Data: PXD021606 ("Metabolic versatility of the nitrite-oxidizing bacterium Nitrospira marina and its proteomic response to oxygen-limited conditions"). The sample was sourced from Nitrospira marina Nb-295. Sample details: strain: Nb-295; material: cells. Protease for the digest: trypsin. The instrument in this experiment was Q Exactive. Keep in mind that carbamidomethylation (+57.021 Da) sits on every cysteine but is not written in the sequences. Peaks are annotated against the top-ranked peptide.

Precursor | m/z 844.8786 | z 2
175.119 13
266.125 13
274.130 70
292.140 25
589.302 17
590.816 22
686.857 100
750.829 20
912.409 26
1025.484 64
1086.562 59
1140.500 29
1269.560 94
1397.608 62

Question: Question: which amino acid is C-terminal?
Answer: R = arginine.

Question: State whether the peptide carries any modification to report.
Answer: No, none to report.

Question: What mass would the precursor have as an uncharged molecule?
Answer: Take the m/z, subtract 1.00728, multiply what remains by 2, and you get 1687.743 Da.

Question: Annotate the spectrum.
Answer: 175.119 = y(1) | 589.302 = y(5) | 912.409 = y(7) | 1025.484 = y(8) | 1140.500 = y(9) | 1269.560 = y(10) | 1397.608 = y(11) | 292.140 = b(3) | 274.130 = b(3)-H2O | 266.125 = internal-HQ

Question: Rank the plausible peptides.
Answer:
1. GPHQEDICYATQNR	very strong, 99%

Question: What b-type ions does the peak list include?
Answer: b3.

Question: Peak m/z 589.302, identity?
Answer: The annotation at m/z 589.302 is y(5), which stands for the last 5 residues (ATQNR), charge 1+.